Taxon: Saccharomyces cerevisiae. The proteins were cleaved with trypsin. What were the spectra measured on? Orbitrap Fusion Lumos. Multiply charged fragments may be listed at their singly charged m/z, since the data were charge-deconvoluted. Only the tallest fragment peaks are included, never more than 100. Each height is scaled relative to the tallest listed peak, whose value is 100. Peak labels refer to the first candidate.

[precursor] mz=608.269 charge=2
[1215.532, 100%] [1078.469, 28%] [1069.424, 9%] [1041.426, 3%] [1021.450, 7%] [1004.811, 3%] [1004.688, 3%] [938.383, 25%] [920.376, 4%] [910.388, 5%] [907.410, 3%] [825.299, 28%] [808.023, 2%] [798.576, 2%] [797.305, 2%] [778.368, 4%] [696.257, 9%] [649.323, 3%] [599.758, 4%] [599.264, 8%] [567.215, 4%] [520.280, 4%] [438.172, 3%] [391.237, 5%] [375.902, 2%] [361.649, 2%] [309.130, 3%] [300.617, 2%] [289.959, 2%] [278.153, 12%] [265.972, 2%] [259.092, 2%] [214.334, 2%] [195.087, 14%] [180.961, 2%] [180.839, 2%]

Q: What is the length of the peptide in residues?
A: 10 residues in total.

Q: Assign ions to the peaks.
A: 1215.53 -> p, 825.30 -> b(7), 1078.47 -> y(9), 938.38 -> b(8), 195.09 -> b(2), 278.15 -> y(2), 1069.42 -> b(9), 696.26 -> b(6), 599.26 -> p-18^2+, 1021.45 -> y(8), 910.39 -> a(8), 391.24 -> y(3), 599.76 -> p-17^2+, 920.38 -> b(8)-18, 567.22 -> b(5), 520.28 -> y(4), 778.37 -> y(6), 907.41 -> y(7), 309.13 -> b(3), 1041.43 -> a(9), 649.32 -> y(5), 438.17 -> b(4), 797.31 -> a(7), 259.09 -> internal EE

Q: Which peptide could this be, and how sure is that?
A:
1. HGNEEEELMK (confidence 99%)

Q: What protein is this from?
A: Peroxisomal membrane protein import receptor PEX19 (PEX19, Q07418), residues 308 to 317.

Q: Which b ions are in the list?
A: b2, b3, b4, b5, b6, b7, b8 and b9.

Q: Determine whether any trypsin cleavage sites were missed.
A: No missed sites.